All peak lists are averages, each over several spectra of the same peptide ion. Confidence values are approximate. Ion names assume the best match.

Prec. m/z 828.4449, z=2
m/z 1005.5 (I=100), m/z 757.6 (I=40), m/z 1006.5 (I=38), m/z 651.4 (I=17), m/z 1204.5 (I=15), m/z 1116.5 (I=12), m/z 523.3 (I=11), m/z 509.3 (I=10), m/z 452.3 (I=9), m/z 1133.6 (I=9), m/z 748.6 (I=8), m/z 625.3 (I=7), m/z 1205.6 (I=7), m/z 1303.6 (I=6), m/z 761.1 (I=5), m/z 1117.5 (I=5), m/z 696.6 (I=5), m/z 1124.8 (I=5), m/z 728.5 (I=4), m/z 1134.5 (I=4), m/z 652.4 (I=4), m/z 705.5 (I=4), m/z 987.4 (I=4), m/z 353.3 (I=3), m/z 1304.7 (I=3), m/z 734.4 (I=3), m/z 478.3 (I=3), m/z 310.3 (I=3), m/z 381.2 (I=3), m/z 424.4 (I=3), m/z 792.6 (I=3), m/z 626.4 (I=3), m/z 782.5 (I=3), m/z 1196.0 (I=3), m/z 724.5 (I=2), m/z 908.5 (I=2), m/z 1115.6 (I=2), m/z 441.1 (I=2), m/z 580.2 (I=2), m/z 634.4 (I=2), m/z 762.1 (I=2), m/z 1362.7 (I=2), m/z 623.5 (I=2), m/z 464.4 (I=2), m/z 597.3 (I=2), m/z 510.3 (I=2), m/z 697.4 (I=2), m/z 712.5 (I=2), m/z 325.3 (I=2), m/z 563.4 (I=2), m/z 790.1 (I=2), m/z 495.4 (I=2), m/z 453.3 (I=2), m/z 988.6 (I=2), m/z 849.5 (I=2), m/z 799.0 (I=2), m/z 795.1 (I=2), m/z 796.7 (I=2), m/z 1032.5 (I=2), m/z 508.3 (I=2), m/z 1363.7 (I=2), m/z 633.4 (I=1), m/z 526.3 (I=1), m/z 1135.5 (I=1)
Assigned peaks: 325.3 [a4], 353.3 [b4], 424.4 [a5], 452.3 [b5], 453.3 [b5 M+1], 464.4 [y4], 523.3 [b6], 633.4 [b7-H2O], 634.4 [b7-NH3], 651.4 [b7], 748.6 [y14-H2O++ or b8], 757.6 [y14++], 849.5 [b9], 908.5 [y8], 1005.5 [y9], 1006.5 [y9 M+1], 1115.6 [y10-H2O], 1116.5 [y10-NH3], 1117.5 [y10-NH3 M+1], 1133.6 [y10], 1134.5 [y10 M+1], 1204.5 [y11], 1205.6 [y11 M+1], 1303.6 [y12], 1304.7 [y12 M+1], 1362.7 [b14], 1363.7 [b14 M+1]
Candidate: AAPIVAQPTPMDAVFK (very high)
Chemical formula: C76H122N18O21S | Calculated monoisotopic mass: 1654.8753 Da | Source protein: Glycolate permease GlcA (glcA, Q46839) | Protein positions: 358-373 | Organism: Escherichia coli | Residues the ladder does not order: P3-I4, P10-D12, A13-V14, F15-K16

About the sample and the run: Sample organism: Escherichia coli. The method of fragmentation was CID. Fragment m/z values are accurate only to about 0.5.